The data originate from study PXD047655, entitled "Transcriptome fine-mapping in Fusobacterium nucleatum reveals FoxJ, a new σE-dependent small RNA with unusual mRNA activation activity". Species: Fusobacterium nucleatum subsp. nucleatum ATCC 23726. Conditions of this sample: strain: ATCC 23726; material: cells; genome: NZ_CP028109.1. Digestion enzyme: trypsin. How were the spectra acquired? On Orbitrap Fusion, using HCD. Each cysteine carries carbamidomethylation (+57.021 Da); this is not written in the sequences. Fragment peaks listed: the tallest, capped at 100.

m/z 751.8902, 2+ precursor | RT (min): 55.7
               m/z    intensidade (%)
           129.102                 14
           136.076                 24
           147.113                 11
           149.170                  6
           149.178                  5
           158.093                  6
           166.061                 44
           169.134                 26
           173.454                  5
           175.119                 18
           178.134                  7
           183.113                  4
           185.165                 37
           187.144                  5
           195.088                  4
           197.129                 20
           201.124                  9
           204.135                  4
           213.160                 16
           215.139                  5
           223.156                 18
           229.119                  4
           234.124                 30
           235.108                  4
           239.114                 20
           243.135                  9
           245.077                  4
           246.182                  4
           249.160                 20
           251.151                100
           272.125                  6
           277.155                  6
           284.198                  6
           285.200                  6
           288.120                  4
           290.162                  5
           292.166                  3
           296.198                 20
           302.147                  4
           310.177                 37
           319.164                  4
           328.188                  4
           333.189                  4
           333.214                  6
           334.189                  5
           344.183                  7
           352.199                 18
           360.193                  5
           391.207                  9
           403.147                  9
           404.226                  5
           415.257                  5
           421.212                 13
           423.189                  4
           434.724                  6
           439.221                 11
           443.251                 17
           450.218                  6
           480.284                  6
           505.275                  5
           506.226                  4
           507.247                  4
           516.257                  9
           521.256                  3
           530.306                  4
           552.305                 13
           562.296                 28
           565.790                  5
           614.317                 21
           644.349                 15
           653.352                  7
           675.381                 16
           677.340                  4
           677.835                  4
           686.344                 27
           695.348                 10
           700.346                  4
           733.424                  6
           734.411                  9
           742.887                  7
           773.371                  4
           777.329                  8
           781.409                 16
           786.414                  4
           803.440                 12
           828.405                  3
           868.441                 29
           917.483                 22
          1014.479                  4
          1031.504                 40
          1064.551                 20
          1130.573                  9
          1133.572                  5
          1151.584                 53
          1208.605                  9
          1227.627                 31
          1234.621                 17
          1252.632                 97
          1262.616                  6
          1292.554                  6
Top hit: IHTSFNQIGTATGR (firm)
Mods: none
Calculated monoisotopic mass: 1501.7637 Da
Error: +1.4 ppm
Intensity explained: 38%
Backbone bonds with an ion: 12 of 13
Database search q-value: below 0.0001
Organism: Fusobacterium nucleatum
Precursor neutral mass: 1501.766 Da
Order taken from the database: T12-G13
Annotated peaks: 175.119: y1; 333.189: y3; 404.226: y4; 505.275: y5; 562.296: y6; 675.381: y7; 803.440: y8; 917.483: y9; 1064.551: y10; 1151.584: y11; 1252.632: y12; 695.348: y13²⁺; 251.151: b2; 352.199: b3; 700.346: b6; 828.405: b7; 158.093: y1-NH3; 786.414: y8-NH3; 1133.572: y11-H2O; 1234.621: y12-H2O; 686.344: y13-H2O²⁺; 334.189: b3-H2O; 223.156: a2; 742.887: parent-H2O²⁺
Probable co-eluting peptide: YLPVYSHNQNIR/2 at m/z 752.39, with 277.155: b2; 530.306: y4; 644.349: y5; 781.409: y6; 868.441: y7; 1031.504: y8; 1130.573: y9; 1227.627: y10